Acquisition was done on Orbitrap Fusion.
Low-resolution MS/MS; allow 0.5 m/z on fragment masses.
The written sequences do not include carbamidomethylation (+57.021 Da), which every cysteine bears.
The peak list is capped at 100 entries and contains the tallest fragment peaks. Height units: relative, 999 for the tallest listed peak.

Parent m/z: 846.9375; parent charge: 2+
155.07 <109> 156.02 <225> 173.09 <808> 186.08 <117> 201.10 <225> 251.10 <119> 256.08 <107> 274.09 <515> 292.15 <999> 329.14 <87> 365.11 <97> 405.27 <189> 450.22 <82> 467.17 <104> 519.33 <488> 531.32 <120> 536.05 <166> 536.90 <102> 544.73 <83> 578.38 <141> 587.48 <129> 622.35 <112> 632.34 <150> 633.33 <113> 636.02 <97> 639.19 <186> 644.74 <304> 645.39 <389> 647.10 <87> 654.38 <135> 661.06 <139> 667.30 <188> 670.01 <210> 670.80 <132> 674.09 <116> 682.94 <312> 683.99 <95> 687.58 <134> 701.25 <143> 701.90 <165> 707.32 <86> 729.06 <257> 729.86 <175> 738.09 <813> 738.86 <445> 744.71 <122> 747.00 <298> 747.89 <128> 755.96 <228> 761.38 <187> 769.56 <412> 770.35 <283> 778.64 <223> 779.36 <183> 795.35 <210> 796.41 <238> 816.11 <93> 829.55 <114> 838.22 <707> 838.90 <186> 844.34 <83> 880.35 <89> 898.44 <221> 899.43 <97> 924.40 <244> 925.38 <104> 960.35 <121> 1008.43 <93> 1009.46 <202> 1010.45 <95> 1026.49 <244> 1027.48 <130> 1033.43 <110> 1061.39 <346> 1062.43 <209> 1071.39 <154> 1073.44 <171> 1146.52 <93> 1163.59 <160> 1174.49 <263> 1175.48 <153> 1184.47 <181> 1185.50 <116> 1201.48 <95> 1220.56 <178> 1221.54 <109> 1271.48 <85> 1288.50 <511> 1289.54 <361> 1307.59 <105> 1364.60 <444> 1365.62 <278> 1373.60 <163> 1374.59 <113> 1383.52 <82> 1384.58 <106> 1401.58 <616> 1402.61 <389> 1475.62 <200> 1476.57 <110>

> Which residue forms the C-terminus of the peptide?
K = lysine.

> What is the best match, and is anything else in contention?
* TVQGSGHQEHINIHK[Label:13C(6)15N(2)] (very high, 99%)

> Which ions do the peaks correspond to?
155.07: y1
173.09: a2
201.10: b2
274.09: y2-H2O
292.15: y2
329.14: b3
405.27: y3
519.33: y4
632.34: y5
644.74: b12(2+)
654.38: y11(2+)
667.30: b7
682.94: y12(2+)
747.00: y13(2+)
769.56: y6
795.35: b8
796.41: y14(2+)
838.22: prec-H2O(2+)
898.44: y7
899.43: y7 M+1
924.40: b9
925.38: b9 M+1
1009.46: y8-NH3
1010.45: y8-NH3 M+1
1026.49: y8
1027.48: y8 M+1
1033.43: a10
1061.39: b10
1062.43: b10 M+1
1146.52: y9-NH3 or a11
1163.59: y9
1174.49: b11
1175.48: b11 M+1
1220.56: y10
1221.54: y10 M+1
1271.48: b12-NH3
1288.50: b12
1289.54: b12 M+1
1307.59: y11
1364.60: y12
1365.62: y12 M+1
1383.52: b13-H2O
1384.58: b13-NH3
1401.58: b13
1402.61: b13 M+1
1475.62: y13-NH3
1476.57: y13-NH3 M+1

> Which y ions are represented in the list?
y1, y2, y3, y4, y5, y6, y7, y8, y9, y10, y11, y12, y13 and y14.

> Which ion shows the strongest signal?
The signal at m/z 292.15 is annotated y2: the last 2 residues (HK), charge 1+.

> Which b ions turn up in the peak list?
b2, b3, b7, b8, b9, b10, b11, b12 and b13.